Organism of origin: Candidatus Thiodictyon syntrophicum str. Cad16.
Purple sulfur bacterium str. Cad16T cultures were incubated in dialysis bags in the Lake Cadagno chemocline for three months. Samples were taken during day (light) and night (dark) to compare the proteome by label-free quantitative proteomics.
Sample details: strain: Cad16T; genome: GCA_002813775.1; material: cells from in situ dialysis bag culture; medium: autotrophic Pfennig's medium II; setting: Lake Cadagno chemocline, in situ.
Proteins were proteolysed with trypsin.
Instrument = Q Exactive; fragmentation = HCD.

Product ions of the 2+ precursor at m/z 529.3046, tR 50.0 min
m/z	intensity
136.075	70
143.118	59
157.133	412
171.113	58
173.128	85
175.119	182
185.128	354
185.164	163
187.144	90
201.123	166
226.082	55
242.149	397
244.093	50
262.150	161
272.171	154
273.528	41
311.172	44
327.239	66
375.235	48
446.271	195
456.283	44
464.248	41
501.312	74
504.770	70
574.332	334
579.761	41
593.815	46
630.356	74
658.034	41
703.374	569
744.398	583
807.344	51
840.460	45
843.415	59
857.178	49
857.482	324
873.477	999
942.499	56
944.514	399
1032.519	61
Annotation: y1 +R at 175.119, y2 +S at 262.150, y3 +L at 375.235, y4 +A at 446.271, y5 +Q at 574.332, y6 +E at 703.374, y8 +GL at 873.477, y9 +A at 944.514, b2 +LA at 185.128, b3 +G at 242.149, y9-NH3++ at 464.248, a2 at 157.133, int GL-CO at 143.118, int GL at 171.113, int LS-CO at 173.128, int LS at 201.123
Leading candidate: LAGLEQALSR
Confidence: 99%
Theoretical neutral mass: 1056.5928 Da
Precursor error: +1.8 ppm
Explained intensity: 65%
Backbone bonds with an ion: 9 of 9
Taxon: Candidatus Thiodictyon
Observed mass: 1056.595 Da
Order not fixed by the main ion series: none